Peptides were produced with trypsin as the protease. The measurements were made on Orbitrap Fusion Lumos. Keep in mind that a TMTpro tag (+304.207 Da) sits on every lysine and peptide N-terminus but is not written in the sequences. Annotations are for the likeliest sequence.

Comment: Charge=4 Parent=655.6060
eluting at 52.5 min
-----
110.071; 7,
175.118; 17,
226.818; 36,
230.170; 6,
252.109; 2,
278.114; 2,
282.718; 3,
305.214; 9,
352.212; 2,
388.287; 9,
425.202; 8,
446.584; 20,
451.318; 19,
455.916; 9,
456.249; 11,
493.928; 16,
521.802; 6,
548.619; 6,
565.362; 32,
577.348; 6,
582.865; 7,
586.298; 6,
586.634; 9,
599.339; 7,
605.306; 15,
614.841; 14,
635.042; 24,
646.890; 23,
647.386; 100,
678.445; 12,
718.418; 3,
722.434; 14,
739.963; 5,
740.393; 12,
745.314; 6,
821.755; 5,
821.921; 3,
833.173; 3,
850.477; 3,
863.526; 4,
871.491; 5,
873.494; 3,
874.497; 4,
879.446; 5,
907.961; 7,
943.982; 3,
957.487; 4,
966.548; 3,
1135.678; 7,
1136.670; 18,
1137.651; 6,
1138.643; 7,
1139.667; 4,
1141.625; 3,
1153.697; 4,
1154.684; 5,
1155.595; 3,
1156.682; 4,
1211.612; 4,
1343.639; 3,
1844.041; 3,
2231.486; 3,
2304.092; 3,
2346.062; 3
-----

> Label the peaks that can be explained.
110.071 (imm H); 305.214 (intact tag); 352.212 (b(3)++); 451.318 (y(1)); 455.916 (b(8)+++); 456.249 (b(5)-H2O++); 493.928 (b(9)+++); 521.802 (b(6)++); 565.362 (y(2)); 586.298 (b(11)+++); 586.634 (b(11)+++ 13C); 605.306 (b(12)+++); 614.841 (b(7)++); 678.445 (y(3)); 740.393 (b(9)++); 821.921 (b(10)++); 863.526 (y(5))

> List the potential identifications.
NQRPELWHNYNGQINK
Probability: 99%